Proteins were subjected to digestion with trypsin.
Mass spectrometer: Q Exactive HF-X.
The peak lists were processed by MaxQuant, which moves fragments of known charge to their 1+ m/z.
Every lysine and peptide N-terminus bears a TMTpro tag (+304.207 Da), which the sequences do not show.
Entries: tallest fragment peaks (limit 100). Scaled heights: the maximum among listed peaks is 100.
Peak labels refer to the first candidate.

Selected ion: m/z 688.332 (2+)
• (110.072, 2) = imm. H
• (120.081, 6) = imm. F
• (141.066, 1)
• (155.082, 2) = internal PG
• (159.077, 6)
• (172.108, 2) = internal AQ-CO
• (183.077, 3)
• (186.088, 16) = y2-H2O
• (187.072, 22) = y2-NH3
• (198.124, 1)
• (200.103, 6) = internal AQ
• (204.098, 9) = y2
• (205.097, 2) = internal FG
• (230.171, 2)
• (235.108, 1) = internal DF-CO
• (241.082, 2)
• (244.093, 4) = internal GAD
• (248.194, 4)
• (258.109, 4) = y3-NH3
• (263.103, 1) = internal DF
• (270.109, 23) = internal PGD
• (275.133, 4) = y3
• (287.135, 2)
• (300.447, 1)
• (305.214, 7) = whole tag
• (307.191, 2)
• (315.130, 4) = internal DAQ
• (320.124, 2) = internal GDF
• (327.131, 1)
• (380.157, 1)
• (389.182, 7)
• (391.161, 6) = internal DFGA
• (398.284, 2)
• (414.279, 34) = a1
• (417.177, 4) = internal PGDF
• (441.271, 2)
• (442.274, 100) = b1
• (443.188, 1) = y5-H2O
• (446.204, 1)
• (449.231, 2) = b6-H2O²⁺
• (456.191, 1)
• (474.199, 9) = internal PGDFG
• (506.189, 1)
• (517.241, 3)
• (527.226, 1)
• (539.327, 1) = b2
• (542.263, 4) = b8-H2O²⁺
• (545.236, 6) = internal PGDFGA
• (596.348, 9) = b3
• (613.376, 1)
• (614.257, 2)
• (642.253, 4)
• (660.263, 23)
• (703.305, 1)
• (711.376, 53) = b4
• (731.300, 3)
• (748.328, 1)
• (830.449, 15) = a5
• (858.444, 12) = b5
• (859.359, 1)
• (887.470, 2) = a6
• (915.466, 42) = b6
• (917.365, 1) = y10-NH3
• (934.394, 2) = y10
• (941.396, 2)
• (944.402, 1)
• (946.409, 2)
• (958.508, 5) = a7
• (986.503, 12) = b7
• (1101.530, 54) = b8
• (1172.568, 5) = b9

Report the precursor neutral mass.
Mass (neutral) 1374.649 Da, computed as (m/z − 1.00728) × 2.

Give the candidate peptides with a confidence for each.
HPGDFGADAQG (confidence 99%)